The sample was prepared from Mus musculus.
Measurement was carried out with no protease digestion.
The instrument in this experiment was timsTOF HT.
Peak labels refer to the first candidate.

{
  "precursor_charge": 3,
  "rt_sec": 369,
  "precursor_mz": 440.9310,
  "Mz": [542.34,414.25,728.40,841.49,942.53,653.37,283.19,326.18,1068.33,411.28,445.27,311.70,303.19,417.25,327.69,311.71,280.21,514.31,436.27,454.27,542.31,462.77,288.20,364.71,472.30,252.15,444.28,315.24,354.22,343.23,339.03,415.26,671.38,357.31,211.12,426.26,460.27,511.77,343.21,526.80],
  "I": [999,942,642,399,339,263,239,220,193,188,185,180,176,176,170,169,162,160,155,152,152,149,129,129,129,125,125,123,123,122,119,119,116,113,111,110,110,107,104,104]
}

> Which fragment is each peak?
326.18: y3-NH3
327.69: y6-NH3++
343.21: y3
343.23: int(LKT)
364.71: y7++
414.25: y4
445.27: b8-H2O++
454.27: b8++
462.77: y9-H2O++
542.34: y5
653.37: y6-H2O
671.38: y6
728.40: y7
841.49: y8
942.53: y9

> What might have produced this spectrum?
HLKTLGEKARPA
Certainty: near certain, 99%
Alternatives: none

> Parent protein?
Apolipoprotein A-I (Apoa1, Q00623), residues 220 to 231.

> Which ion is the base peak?
Identity of m/z 542.34: y5 - the last 5 residues (KARPA), charge 1+.

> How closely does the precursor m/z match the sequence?
By calculation the m/z is 440.9297, which means an error of +2.9 ppm.

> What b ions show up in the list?
b8.